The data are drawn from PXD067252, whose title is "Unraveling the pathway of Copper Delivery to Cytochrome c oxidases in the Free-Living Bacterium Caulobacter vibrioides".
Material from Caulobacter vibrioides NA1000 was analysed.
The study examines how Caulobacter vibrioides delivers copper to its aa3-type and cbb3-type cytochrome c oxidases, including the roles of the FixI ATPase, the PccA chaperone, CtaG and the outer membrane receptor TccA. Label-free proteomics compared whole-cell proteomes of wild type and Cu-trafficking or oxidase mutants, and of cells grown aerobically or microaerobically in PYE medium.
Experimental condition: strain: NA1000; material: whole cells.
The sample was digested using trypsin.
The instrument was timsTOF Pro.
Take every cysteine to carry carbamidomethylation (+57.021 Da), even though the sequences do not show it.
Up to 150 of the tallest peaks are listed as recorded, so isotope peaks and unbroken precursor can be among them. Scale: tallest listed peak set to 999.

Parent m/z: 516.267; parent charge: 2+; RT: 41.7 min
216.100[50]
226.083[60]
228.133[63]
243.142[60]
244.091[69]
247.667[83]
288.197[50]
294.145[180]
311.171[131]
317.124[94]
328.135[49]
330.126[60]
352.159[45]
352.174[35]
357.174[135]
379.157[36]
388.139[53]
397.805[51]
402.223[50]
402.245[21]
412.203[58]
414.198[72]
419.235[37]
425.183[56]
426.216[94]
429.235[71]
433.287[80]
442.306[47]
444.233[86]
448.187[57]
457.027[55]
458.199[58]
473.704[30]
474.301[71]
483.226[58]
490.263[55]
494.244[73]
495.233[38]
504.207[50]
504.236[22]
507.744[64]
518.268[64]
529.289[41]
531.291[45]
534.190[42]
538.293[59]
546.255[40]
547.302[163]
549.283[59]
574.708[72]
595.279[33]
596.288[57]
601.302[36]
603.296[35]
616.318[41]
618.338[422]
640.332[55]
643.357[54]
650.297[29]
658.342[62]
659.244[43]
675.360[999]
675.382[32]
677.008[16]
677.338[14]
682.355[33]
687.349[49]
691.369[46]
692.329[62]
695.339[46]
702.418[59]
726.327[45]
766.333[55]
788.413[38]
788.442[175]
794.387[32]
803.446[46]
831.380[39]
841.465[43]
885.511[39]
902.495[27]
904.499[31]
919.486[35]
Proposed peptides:
1. ENLGAQMIR	99%
Elemental formula: C42H74N14O14S
Calculated monoisotopic mass: 1030.5230 Da
Intensity explained: 39%
Bond coverage: 5 of 8
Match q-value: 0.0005
Source protein: Chaperonin GroEL (groEL, B8H163)
Position in protein: 67-75
Species: Caulobacter vibrioides
Termini: one end was not made by the enzyme
Residues whose order the peaks leave open: Q6-R9
Fragment assignments: y4 (547.302), y5 (618.338), y6 (675.360), y7 (788.442), y8 (902.495), b2 (244.091), b3 (357.174), b4 (414.198), y4-H2O (529.289), y6-NH3 (658.342), b2-H2O (226.083), b6-H2O (595.279), b7-H2O (726.327), a2 (216.100)